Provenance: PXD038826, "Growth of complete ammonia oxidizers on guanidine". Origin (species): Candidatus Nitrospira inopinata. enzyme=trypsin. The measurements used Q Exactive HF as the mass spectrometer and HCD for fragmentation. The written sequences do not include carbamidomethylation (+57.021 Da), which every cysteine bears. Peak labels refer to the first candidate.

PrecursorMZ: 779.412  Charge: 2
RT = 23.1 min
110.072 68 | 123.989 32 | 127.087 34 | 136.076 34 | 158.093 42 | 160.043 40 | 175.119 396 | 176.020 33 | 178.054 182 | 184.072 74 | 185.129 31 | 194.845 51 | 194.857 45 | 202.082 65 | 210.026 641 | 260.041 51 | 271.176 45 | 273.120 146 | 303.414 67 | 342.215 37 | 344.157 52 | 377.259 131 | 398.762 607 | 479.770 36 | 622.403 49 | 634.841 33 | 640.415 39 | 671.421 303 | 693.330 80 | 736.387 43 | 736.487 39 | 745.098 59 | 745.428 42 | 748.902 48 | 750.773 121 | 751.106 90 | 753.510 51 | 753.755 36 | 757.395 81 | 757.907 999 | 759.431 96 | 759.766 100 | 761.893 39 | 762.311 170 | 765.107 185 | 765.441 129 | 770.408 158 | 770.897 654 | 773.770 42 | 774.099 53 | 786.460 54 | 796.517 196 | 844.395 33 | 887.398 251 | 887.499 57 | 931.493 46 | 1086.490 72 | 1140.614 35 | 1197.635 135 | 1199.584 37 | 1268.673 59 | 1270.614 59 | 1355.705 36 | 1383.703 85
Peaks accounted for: {"770.90": "precursor-NH3++", "175.12": "y1+", "671.42": "y6+", "887.40": "b10+", "770.41": "precursor-H2O++", "273.12": "b3+", "1197.64": "y12-NH3+", "1383.70": "b15+", "184.07": "b2-H2O+", "1086.49": "b12+", "202.08": "b2+", "1268.67": "y13-NH3+", "1270.61": "b14+", "887.50": "y8+", "344.16": "b4+", "271.18": "y2-NH3+", "158.09": "y1-NH3+", "342.22": "y3-NH3+", "1199.58": "b13+", "1355.71": "a15+", "1140.61": "y11-NH3+", "634.84": "y13-NH3++"}
Best match: (carb)-SAAAGGGRTDAQIALR, probability 0.85
Elemental formula: C62H108N24O23
Protein match: Alginate export domain-containing protein (NITINOP_3183, A0A0S4L082)
Protein's organism: Candidatus Nitrospira